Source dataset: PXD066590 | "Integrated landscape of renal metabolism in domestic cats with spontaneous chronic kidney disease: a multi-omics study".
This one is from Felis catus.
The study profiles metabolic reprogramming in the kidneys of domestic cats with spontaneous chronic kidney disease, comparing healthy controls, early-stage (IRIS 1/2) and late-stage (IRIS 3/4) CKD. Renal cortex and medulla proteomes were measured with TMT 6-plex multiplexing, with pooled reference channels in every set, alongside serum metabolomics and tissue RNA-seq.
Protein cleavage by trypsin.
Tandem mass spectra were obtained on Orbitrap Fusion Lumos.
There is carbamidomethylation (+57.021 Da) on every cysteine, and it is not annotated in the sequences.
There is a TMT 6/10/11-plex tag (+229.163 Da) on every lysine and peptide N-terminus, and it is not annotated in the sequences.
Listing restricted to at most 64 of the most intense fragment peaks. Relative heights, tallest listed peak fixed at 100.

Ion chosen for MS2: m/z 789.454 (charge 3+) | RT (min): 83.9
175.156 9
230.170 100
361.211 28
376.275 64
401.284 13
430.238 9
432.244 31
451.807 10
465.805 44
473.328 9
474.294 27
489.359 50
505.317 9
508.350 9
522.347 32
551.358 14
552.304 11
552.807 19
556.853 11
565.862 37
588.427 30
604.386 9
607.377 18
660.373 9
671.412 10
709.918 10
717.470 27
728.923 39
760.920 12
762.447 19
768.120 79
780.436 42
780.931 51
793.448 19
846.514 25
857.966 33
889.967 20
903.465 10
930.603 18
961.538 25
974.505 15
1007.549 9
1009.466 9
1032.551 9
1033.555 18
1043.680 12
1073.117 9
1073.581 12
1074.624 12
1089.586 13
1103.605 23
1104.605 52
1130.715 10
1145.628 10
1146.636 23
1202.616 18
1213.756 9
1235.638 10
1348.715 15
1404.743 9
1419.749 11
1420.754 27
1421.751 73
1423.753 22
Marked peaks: 230.170 is whole tag | 376.275 is y1 | 401.284 is b3^2 | 465.805 is b4^2 | 489.359 is y2 | 522.347 is b5^2 | 556.853 is b6-18^2 | 565.862 is b6^2 | 588.427 is y3 | 717.470 is y4 | 760.920 is b9^2 | 768.120 is parent-64^3 | 846.514 is y5 | 889.967 is b11^2 | 930.603 is b4 | 961.538 is y6 | 1043.680 is b5 | 1089.586 is y7 | 1130.715 is b6 | 1213.756 is b7-64
Best hit: KLTELSM(ox)QDEEVIK
Estimated probability: 99%
Also possible: none close
Modifications: oxidation on M7 | Elemental formula: C95[13C]12H183N20[15N]3O33S | Monoisotopic mass: 2365.3383 Da | Explained intensity: 43% | Bonds covered: 11 of 13 | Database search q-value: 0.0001 | Protein: Mitochondrial import inner membrane translocase subunit (TIMM10, A0ABI7ZAG0) | Position in protein: 68-81 | Measured neutral mass: 2365.340 Da | Stretches of unproven order: K1-T3